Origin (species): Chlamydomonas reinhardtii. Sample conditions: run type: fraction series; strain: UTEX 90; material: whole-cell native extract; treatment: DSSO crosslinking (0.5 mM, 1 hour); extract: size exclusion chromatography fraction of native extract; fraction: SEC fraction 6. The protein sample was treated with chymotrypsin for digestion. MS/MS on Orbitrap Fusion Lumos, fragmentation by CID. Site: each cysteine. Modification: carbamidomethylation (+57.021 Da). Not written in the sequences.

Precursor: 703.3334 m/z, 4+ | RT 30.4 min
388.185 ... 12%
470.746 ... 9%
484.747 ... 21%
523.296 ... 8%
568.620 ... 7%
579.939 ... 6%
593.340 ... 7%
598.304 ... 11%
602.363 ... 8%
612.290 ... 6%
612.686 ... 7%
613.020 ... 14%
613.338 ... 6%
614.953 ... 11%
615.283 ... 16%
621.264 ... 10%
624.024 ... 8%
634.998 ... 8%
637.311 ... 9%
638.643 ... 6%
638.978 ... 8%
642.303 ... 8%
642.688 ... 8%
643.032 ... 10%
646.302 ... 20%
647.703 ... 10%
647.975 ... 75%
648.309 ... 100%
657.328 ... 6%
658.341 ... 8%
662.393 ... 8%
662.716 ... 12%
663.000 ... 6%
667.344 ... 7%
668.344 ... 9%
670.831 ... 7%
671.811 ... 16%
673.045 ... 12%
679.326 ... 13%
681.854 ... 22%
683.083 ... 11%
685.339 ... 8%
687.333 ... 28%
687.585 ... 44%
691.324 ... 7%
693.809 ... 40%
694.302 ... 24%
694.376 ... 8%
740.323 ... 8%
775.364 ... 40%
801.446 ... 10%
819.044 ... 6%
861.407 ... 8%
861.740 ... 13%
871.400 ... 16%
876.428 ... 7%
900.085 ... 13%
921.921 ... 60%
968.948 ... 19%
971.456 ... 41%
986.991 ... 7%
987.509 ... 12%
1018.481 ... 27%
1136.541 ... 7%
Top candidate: LDKVHM(ox)EVTSAM(ox)PHEAQVPECEKL
Posterior probability: 90%
Other contenders: none
Formula: C118H192N32O41S3; Calculated mass: 2809.3085 Da; Explained intensity: 56%; Backbone bonds with an ion: 8 of 23; Species: Chlamydomonas reinhardtii; Residues the ladder does not order: L1-D2, K3-H5, M6-E7, S10-E15, A16-Q17, P19-L24
Interpreted peaks: {"775.364": "y6", "388.185": "y6++", "871.400": "y15++", "921.921": "y16++", "614.953": "y16+++", "971.456": "y17++", "647.975": "y17+++", "861.407": "y22+++", "593.340": "b5", "484.747": "b8++", "579.939": "b15+++", "968.948": "b17++", "646.302": "b17+++", "1018.481": "b18++", "679.326": "b18+++", "687.333": "p-CH4SO++++", "615.283": "y16+++ iso1", "648.309": "y17+++ iso1", "687.585": "p-CH4SO++++ iso1", "861.740": "y22+++ iso1"}